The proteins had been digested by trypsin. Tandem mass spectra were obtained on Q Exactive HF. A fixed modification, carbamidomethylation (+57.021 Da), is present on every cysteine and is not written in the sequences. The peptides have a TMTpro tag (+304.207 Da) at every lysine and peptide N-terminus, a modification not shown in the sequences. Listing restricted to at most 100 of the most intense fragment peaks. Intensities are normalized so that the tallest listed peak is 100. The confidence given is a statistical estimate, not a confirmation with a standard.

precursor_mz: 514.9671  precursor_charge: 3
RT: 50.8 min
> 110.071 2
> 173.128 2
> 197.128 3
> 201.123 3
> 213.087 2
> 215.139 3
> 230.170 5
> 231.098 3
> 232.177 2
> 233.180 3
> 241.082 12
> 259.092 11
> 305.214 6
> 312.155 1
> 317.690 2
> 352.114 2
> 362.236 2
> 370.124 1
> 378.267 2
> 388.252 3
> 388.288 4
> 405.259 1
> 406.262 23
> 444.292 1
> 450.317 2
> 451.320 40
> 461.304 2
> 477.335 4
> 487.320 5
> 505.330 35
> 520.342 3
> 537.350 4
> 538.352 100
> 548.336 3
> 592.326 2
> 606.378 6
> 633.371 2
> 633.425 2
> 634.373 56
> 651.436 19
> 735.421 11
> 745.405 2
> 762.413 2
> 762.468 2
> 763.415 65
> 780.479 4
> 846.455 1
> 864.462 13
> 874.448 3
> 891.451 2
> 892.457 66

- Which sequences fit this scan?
  TVEEELSK
Chance of being right: 0.99

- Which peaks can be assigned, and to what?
  * 173.128 = internal LS-CO
* 201.123 = internal LS
* 231.098 = internal EE-CO
* 241.082 = internal EE-H2O
* 259.092 = internal EE
* 305.214 = cleaved tag
* 378.267 = a1
* 406.262 = b1
* 451.320 = y1
* 477.335 = a2
* 487.320 = b2-H2O
* 505.330 = b2
* 520.342 = y2-H2O
* 538.352 = y2
* 606.378 = a3
* 633.425 = y3-H2O
* 634.373 = b3
* 651.436 = y3
* 735.421 = a4
* 745.405 = b4-H2O
* 762.468 = y4-H2O
* 763.415 = b4
* 780.479 = y4
* 864.462 = a5
* 874.448 = b5-H2O
* 892.457 = b5

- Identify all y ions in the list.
  y1, y2, y3 and y4.

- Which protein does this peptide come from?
  Protein phosphatase inhibitor 2 (Ppp1r2, P50411), residues 35 to 42.